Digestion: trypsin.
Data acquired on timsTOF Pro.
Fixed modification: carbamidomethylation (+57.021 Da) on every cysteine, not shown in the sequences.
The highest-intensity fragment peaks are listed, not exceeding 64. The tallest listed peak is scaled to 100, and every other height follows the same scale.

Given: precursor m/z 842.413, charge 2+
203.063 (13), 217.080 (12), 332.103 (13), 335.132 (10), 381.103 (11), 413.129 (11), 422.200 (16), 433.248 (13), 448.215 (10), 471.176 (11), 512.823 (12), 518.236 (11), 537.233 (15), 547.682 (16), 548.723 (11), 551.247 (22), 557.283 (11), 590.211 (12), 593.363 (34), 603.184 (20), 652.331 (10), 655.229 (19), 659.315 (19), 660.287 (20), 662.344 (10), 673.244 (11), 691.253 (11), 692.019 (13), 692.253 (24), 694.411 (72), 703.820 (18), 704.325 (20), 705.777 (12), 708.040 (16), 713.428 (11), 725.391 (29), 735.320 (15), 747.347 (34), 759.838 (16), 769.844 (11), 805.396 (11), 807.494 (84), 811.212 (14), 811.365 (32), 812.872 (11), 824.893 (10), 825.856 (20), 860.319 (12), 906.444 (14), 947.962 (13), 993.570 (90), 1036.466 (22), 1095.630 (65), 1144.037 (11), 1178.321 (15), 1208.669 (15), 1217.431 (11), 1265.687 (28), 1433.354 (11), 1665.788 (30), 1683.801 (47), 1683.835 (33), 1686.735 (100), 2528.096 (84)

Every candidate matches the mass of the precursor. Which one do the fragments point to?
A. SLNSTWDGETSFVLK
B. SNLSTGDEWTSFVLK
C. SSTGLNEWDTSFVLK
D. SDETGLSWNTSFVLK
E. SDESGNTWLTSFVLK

Choose E, SDESGNTWLTSFVLK. Matched b and y ions: 2 for A, 2 for B, 2 for C, 4 for D and 10 for E.

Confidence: high, 99%
What each peak is:
203.063	b2
332.103	b3
590.211	b6
593.363	y5
673.244	b7-H2O
691.253	b7
694.411	y6
807.494	y7
860.319	b8-NH3
993.570	y8
1208.669	y10
1265.687	y11